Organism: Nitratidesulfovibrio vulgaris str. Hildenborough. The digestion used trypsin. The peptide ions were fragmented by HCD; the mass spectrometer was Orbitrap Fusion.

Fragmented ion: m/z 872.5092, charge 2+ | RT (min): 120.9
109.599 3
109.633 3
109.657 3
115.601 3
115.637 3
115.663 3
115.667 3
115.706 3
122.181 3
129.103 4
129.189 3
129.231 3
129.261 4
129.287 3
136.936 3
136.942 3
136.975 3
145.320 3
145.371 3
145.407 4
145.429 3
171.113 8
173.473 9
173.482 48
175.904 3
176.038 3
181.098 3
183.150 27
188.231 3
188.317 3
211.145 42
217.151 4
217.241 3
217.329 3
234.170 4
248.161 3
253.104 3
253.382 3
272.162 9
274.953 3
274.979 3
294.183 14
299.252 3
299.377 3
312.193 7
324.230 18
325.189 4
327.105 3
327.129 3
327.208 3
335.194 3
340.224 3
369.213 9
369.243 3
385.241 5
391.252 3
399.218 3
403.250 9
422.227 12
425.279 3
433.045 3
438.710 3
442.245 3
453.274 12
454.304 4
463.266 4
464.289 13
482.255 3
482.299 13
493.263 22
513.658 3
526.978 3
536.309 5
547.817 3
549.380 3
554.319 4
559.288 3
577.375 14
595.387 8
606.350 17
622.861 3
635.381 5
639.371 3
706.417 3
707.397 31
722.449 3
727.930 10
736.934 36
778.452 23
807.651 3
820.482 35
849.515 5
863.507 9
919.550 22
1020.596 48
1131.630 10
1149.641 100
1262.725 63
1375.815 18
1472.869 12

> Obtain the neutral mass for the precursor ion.
The calculation (m/z − 1.00728) × 2 returns 1743.004 Da.

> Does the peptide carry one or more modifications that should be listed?
No modifications to list.

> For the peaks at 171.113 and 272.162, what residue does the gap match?
The separation is 101.049, consistent with threonine (T) at residue mass 101.048.

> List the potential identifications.
LGTPLIETVLTIASSTK (0.99)

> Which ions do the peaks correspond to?
129.103 [y1-18], 171.113 [b2], 183.150 [PL-28 internal], 211.145 [PL internal], 248.161 [y2], 272.162 [b3], 294.183 [TPL-18 internal], 312.193 [TPL internal], 324.230 [PLI internal], 335.194 [y3], 369.213 [b4], 422.227 [y4], 425.279 [TPLI internal], 453.274 [PLIE internal], 454.304 [a5], 464.289 [b5-18], 482.299 [b5], 493.263 [y5], 554.319 [PLIET internal], 577.375 [b6-18], 595.387 [b6], 606.350 [y6], 622.861 [y12-18(2+)], 706.417 [b7-18], 707.397 [y7], 727.930 [y14-18(2+)], 736.934 [y14(2+)], 778.452 [y15-18(2+)], 820.482 [y8], 863.507 [precursor-18(2+)], 919.550 [y9], 1020.596 [y10], 1131.630 [y11-18], 1149.641 [y11], 1262.725 [y12], 1375.815 [y13], 1472.869 [y14]

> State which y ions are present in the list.
y2, y3, y4, y5, y6, y7, y8, y9, y10, y11, y12, y13 and y14.

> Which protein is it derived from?
Electron transport complex protein RnfC, putative (DVU_2792, Q727R3), residues 237 to 253.

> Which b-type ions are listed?
b2, b3, b4, b5 and b6.

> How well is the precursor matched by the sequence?
Compared with the calculated m/z (872.5088), the error amounts to +0.5 ppm.